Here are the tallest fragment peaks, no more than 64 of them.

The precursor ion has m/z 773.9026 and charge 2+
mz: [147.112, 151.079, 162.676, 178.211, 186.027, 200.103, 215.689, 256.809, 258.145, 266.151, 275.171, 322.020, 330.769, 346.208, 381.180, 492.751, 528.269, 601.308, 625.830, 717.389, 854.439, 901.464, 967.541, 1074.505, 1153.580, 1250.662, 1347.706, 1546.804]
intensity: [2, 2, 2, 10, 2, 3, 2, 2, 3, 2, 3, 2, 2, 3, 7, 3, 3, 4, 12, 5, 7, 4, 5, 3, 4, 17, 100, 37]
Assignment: AGAPPADLHAAQTAQK
How sure: 0.99
Other candidates: none in contention
Modifications: none
Chemical formula: C66H107N21O22
Explained intensity: 87%
Backbone bonds with an ion: 10 of 15
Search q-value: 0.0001
Protein match: Spectrin beta chain, non-erythrocytic 1 isoform X1 (LOC113507246, A0A7E5WZP3)
Location: 1670-1685
Taxon: Trichoplusia ni
Order not shown by the fragments: A1-A3, A6-D7, A11-T13
Fragment matches:
| m/z | ion |
|---|---|
| 1347.706 | y13 |
| 1546.804 | precursor |
| 1250.662 | y12 |
| 625.830 | y12 2+ |
| 381.180 | int(PPAD) |
| 854.439 | y8 |
| 717.389 | y7 |
| 967.541 | y9 |
| 601.308 | b13 2+ |
| 901.464 | b10 |
| 1153.580 | y11 |
| 346.208 | y3 |
| 275.171 | y2 |
| 258.145 | y2-NH3 |
| 200.103 | b3 |
| 147.112 | y1 |
| 266.151 | int(APP) |

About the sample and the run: The study's record names Spodoptera frugiperda and Trichoplusia ni. Conditions of this sample: strain: High Five; material: cells; extract: tryptic peptides, high pH reversed-phase prefractionated; method: MaxQuant Andromeda peak list, HCD FTMS. enzyme=trypsin. The software merged each recognised isotope cluster into one peak at charge 1.